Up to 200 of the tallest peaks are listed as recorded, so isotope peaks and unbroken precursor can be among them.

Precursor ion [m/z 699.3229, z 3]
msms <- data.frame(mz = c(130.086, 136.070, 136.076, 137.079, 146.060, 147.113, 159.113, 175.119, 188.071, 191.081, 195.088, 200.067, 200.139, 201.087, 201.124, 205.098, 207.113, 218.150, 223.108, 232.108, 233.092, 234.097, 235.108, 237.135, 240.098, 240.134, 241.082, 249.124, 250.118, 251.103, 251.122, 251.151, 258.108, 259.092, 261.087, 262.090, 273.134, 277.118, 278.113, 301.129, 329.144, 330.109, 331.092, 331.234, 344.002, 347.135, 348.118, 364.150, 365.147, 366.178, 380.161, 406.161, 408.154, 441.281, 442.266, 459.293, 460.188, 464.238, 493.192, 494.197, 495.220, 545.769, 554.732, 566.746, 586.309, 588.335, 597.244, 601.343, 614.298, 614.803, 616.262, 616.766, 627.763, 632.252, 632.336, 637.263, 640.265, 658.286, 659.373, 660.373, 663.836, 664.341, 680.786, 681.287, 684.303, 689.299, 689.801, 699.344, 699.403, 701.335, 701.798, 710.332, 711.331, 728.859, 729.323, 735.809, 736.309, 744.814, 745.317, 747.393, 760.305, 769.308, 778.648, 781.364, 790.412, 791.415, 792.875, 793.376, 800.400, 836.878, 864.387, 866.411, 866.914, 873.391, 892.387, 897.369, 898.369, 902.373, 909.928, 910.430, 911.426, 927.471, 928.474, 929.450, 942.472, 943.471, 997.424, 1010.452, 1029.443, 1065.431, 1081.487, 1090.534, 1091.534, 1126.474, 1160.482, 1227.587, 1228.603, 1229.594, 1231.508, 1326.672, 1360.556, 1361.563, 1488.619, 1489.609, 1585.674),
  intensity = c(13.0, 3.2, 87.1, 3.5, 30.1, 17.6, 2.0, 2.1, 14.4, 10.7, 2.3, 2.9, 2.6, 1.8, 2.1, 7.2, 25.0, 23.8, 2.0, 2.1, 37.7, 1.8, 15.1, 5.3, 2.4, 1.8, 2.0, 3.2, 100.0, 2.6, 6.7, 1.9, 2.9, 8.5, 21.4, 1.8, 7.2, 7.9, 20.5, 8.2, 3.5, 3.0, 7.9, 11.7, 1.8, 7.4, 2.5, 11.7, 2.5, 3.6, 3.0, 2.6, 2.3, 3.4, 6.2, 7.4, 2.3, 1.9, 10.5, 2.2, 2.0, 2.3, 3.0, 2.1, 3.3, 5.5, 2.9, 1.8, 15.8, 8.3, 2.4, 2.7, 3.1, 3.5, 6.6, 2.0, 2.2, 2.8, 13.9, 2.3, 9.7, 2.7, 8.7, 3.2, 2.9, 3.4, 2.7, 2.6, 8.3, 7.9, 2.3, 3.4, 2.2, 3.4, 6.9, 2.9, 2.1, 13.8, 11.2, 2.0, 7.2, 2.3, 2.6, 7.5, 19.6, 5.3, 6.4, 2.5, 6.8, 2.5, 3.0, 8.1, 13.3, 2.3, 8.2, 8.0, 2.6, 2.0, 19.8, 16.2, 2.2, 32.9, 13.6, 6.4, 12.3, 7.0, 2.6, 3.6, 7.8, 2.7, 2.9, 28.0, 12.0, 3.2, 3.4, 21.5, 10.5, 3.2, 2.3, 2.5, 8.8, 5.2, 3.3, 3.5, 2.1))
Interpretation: NYSFEEVHYHMAEQLAK
Match confidence: 99%
Mods: none
Molecular formula: C94H134N24O29S
Precursor error: -0.0 ppm
Matched intensity: 67%
Bonds covered: 14 of 16
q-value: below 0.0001
Protein: NAD-dependent epimerase/dehydratase domain-containing protein (KK1_002275, A0A151SML0)
Residues: 147-163
Observed mass: 2094.947 Da
Annotated peaks:
130.086	y(1)-NH3
136.076	immonium Y
137.079	immonium Y isotope
147.113	y(1)
200.139	y(2)-H2O
201.087	AE internal
201.124	y(2)-NH3
207.113	SF-CO internal
218.150	y(2)
223.108	YS-CO internal
233.092	YS-H2O internal
234.097	YS-H2O internal isotope
235.108	SF internal
237.135	VH internal
240.098	EQ-H2O internal
241.082	EE-H2O internal
249.124	FE-CO internal
250.118	a(2)
251.103	YS internal
251.122	a(2) isotope
258.108	EQ internal
259.092	EE internal
261.087	b(2)-NH3
262.090	b(2)-NH3 isotope
273.134	HY-CO internal
277.118	FE internal
278.113	b(2)
301.129	HY internal
329.144	AEQ internal
331.234	y(3)
347.135	b(3)-H2O
348.118	b(3)-NH3
364.150	SFE internal
365.147	b(3)
366.178	EVH internal
406.161	FEE internal
441.281	y(4)-H2O
442.266	y(4)-NH3
459.293	y(4)
460.188	MAEQ internal
464.238	y(8)^2
493.192	SFEE internal
494.197	SFEE internal isotope
495.220	EEVH internal
545.769	y(9)^2
588.335	y(5)
614.298	y(10)^2
614.803	y(10)^2 isotope
659.373	y(6)
660.373	y(6) isotope
663.836	y(11)^2
664.341	y(11)^2 isotope
790.412	y(7)
791.415	y(7) isotope
792.875	y(13)^2
793.376	y(13)^2 isotope
866.411	y(14)^2
866.914	y(14)^2 isotope
909.928	y(15)^2
910.430	y(15)^2 isotope
927.471	y(8)
928.474	y(8) isotope
1090.534	y(9)
1091.534	y(9) isotope
1227.587	y(10)
1326.672	y(11)

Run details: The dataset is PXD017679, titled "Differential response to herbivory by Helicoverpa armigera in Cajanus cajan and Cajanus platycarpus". The origin of the sample is Cajanus cajan. The sample: material: leaf. Enzymatic digestion was performed using trypsin. Which instrument? Q Exactive HF.